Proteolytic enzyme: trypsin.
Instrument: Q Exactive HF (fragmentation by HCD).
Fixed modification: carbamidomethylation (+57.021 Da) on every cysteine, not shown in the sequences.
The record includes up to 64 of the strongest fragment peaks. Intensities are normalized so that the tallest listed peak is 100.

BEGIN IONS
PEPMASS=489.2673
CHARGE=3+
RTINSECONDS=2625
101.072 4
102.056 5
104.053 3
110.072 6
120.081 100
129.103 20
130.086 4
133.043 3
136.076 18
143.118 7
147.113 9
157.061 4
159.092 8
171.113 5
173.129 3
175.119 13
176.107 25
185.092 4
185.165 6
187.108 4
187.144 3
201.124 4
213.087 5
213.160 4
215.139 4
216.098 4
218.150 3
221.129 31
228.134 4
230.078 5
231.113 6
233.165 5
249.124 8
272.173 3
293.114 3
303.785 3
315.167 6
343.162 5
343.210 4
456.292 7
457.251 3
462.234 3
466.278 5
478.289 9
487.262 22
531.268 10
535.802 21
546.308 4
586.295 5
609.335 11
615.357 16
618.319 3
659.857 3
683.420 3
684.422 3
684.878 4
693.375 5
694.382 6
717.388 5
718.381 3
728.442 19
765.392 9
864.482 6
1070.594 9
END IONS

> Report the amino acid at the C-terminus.
Arginine, symbol R.

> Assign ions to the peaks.
y1 175.119; y4 487.262; y5 615.357; y6 728.442; y9²⁺ 478.289; y10 1070.594; y10²⁺ 535.802; y11²⁺ 609.335; y12²⁺ 659.857; b2 249.124; b2-H2O 231.113; a2 221.129; internal-GI-CO 143.118; internal-GI 171.113; internal-NT 216.098; internal-GGI 228.134; internal-N[Deamidated]GG 230.078; internal-N[Deamidated]GGI 343.162; immonium F 120.081

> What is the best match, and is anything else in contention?
FTFN[Deamidated]GGIIKPNTR [very strong, 99%]

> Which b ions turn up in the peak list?
b2.

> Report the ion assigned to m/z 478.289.
For m/z 478.289, the assignment is y9²⁺: the last 9 residues (GGIIKPNTR), charge 2+.

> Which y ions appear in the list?
y1, y4, y5, y6, y9, y10, y11 and y12.